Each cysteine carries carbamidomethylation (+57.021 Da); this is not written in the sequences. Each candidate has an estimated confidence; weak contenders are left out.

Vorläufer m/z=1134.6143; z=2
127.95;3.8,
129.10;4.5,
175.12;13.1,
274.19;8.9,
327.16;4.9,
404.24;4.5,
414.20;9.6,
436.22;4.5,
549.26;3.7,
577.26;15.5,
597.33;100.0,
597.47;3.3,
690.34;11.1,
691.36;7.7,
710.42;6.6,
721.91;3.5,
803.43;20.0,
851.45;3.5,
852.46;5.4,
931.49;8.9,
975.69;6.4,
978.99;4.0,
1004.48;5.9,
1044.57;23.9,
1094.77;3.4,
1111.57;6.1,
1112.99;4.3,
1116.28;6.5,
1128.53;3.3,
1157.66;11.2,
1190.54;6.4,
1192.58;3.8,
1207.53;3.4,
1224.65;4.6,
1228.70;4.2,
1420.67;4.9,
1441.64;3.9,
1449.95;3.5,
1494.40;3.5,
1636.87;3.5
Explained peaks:
* 175.12 = y1+
* 274.19 = y2+
* 414.20 = b4+
* 549.26 = a5+
* 577.26 = b5+
* 597.33 = y5+
* 690.34 = b6+
* 710.42 = y6+
* 803.43 = b7+
* 931.49 = b8+
* 1044.57 = b9+
* 1111.57 = y10+
* 1157.66 = b10+
* 1224.65 = y11+
* 1228.70 = b11+
Peptide: [+27.9949]-TVQGYLIQILADQSLPPEVR
Match confidence: 90%
Lower-ranked matches: none
Chemical formula: C102H166N26O32; Precursor error: -0.9 ppm; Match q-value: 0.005; Precursor neutral mass: 2267.214 Da

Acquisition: Protein cleavage by trypsin. Spectra were acquired by CID fragmentation.